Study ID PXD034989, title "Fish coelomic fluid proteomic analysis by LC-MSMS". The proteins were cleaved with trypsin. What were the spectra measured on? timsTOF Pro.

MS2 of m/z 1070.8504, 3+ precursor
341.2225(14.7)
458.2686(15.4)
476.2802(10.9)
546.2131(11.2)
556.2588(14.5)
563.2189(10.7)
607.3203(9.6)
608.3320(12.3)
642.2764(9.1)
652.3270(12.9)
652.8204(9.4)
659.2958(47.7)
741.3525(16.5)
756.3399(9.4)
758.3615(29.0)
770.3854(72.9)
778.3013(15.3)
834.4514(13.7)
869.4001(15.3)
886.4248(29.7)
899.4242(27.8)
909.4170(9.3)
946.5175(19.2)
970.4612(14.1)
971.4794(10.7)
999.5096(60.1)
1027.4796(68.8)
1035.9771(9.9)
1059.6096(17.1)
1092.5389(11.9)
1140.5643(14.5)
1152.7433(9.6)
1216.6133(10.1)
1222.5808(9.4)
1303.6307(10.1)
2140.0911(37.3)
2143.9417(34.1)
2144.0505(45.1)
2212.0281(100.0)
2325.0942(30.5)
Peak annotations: y19 at 2212.0281; y6 at 770.3854; y9 at 1027.4796; b9 at 999.5096; b6 at 659.2958; y20 at 2325.0942; b8 at 886.4248; b7 at 758.3615; y7 at 899.4242; y4-H2O at 458.2686; b8-NH3 at 869.4001; y10 at 1140.5643; y8 at 970.4612; y11^2 at 652.3270; b5 at 546.2131; y4 at 476.2802; y11 at 1303.6307; y5 at 607.3203; b6-NH3 at 642.2764
Candidates, best first: {"DSTQNLVQLPM[+15.9949]TTDSFLYLGAEYMSTIR": "90%"}
Modified residues: oxidation on M11
Bond coverage: 13 of 27
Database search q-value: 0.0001